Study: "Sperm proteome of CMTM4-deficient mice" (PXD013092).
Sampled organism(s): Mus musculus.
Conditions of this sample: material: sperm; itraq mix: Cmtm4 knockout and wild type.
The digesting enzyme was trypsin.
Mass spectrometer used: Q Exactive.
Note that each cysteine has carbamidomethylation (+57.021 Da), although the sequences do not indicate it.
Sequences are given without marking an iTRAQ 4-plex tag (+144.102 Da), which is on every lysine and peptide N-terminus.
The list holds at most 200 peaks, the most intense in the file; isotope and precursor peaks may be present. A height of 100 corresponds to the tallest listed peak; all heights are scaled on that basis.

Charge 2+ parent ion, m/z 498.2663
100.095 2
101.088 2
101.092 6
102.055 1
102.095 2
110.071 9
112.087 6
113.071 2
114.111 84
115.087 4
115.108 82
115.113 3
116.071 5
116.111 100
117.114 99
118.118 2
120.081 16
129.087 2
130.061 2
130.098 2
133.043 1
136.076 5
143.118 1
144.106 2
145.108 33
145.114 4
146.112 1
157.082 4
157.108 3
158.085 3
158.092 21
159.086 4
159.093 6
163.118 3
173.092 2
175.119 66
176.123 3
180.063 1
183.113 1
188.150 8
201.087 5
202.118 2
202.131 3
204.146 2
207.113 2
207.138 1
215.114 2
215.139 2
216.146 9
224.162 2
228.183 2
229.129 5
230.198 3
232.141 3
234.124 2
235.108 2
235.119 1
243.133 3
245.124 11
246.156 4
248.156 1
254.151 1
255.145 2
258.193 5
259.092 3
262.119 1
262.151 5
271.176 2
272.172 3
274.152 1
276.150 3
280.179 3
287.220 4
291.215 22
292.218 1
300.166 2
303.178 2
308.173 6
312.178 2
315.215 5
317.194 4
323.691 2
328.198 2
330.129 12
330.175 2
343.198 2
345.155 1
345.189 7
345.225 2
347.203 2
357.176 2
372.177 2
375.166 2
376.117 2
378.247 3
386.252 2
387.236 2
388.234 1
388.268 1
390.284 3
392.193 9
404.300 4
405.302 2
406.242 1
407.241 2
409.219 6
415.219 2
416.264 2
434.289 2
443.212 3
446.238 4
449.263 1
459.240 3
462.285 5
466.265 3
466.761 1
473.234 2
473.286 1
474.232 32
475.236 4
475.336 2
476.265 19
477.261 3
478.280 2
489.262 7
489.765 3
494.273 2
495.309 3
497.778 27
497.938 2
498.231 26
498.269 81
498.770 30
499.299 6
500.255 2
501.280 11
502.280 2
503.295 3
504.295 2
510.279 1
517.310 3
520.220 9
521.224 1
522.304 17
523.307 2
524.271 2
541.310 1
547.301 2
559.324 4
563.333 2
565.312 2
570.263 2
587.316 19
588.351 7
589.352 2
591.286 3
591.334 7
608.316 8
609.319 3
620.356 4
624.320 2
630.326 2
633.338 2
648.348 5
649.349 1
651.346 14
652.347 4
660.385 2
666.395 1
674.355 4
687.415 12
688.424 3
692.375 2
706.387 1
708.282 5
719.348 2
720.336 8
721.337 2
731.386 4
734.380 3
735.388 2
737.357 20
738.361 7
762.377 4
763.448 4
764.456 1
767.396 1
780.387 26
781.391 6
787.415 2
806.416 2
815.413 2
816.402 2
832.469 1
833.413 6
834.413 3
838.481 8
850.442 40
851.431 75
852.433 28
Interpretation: AEEIFSR [75%]; AEELFSR [25%]
The sequence fits with Ile and with Leu.
Assigned peaks, assuming the first: 102.055 imm(E); 112.087 imm(R-NH3); 114.111 reporter; 115.108 reporter; 115.113 reporter; 116.111 reporter; 117.114 reporter; 118.118 reporter+i; 120.081 imm(F); 145.108 intact tag; 146.112 intact tag+i; 157.108 y(1)-H2O; 158.092 y(1)-NH3; 175.119 y(1); 176.123 y(1)+i; 188.150 a(1); 216.146 b(1); 245.124 y(2)-NH3; 262.151 y(2); 317.194 a(2); 345.189 b(2); 372.177 internal EEI; 392.193 y(3)-NH3; 409.219 y(3); 446.238 a(3); 474.232 b(3); 475.236 b(3)+i; 489.262 parent-H2O^2; 489.765 parent-H2O^2+i; 498.269 parent^2; 498.770 parent^2+i; 504.295 y(4)-H2O; 522.304 y(4); 523.307 y(4)+i; 559.324 a(4); 587.316 b(4); 633.338 y(5)-H2O; 651.346 y(5); 652.347 y(5)+i; 706.387 a(5); 734.380 b(5); 735.388 b(5)+i; 762.377 y(6)-H2O; 780.387 y(6); 781.391 y(6)+i